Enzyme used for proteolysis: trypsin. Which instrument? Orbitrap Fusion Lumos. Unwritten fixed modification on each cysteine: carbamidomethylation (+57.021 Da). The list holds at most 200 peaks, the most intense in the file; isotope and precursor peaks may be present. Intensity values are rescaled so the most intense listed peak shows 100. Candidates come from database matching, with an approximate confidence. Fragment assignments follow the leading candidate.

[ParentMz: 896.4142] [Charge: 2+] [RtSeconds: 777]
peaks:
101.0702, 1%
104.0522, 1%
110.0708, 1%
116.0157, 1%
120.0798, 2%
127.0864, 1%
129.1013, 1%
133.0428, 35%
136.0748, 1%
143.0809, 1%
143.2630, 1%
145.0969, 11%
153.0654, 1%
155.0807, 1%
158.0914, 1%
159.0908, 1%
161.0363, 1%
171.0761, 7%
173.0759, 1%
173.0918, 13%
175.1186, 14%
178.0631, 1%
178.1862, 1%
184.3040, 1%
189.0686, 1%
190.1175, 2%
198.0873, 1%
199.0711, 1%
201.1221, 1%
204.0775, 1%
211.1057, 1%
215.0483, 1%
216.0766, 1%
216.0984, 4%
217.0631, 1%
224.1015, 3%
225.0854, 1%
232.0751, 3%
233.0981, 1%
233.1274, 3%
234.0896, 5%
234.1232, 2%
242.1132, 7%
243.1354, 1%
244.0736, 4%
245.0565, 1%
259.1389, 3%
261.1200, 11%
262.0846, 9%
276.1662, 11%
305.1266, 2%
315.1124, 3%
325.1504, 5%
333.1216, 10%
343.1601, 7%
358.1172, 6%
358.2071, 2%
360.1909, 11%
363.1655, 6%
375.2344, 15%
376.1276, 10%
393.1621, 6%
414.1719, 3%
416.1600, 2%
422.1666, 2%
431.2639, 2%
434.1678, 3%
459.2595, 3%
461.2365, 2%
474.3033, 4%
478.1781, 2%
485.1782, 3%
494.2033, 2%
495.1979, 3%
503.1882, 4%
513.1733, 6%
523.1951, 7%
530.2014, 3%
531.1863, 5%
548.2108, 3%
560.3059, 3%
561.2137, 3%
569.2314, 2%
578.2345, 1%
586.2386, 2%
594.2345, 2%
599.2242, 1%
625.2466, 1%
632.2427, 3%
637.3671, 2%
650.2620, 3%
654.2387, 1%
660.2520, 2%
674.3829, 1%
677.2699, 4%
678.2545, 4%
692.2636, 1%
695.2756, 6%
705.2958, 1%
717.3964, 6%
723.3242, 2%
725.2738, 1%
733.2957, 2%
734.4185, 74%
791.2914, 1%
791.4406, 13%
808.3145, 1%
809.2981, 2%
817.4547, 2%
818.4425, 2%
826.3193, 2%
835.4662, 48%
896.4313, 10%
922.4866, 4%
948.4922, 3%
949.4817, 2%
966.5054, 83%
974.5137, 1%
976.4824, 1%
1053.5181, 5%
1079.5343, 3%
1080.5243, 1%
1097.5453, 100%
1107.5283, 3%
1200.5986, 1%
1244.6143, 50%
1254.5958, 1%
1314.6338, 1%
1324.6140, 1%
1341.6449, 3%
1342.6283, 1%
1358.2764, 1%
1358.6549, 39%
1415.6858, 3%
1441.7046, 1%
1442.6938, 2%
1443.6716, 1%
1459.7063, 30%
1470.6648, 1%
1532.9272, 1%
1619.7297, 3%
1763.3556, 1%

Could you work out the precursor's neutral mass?
Take the m/z, subtract 1.00728, multiply what remains by 2, and you get 1790.814 Da.

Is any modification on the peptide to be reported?
None.

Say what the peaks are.
| m/z | ion |
|---|---|
| 104.0522 | immonium M |
| 120.0798 | immonium F |
| 133.0428 | immonium C(cam) |
| 136.0748 | immonium Y |
| 145.0969 | a2 |
| 155.0807 | b2-H2O |
| 158.0914 | y1-NH3 |
| 173.0918 | b2 |
| 175.1186 | y1 |
| 198.0873 | internal TN-H2O |
| 201.1221 | internal VT |
| 204.0775 | internal AC-CO |
| 216.0984 | internal TN |
| 232.0751 | internal AC |
| 234.0896 | internal CT-CO |
| 244.0736 | internal CT-H2O |
| 259.1389 | y2-NH3 |
| 262.0846 | internal CT |
| 276.1662 | y2 |
| 305.1266 | a3 |
| 315.1124 | b3-H2O |
| 333.1216 | b3 |
| 358.1172 | internal CTN-H2O |
| 358.2071 | y3-NH3 |
| 360.1909 | internal PYV |
| 363.1655 | internal TNF |
| 375.2344 | y3 |
| 376.1276 | internal CTN |
| 416.1600 | b4-H2O |
| 434.1678 | b4 |
| 459.2595 | internal PYVV |
| 461.2365 | internal TPYV |
| 474.3033 | y4 |
| 494.2033 | internal TNFM |
| 523.1951 | internal CTNF |
| 530.2014 | b5-H2O |
| 531.1863 | b5-NH3 |
| 548.2108 | b5 |
| 560.3059 | internal PYVVT |
| 637.3671 | y5 |
| 677.2699 | b6-H2O |
| 678.2545 | b6-NH3 |
| 695.2756 | b6 |
| 717.3964 | y6-NH3 |
| 734.4185 | y6 |
| 808.3145 | b7-H2O |
| 809.2981 | b7-NH3 |
| 817.4547 | y7-H2O |
| 818.4425 | y7-NH3 |
| 826.3193 | b7 |
| 835.4662 | y7 |
| 948.4922 | y8-H2O |
| 949.4817 | y8-NH3 |
| 966.5054 | y8 |
| 1079.5343 | y9-H2O |
| 1080.5243 | y9-NH3 |
| 1097.5453 | y9 |
| 1244.6143 | y10 |
| 1358.6549 | y11 |
| 1441.7046 | y12-H2O |
| 1459.7063 | y12 |
| 1619.7297 | y13 |

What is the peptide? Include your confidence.
TACTNFMMTPYVVTR
Assignment confidence: 0.99

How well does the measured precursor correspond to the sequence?
From the calculated m/z, 896.4150, an error of -0.9 ppm follows.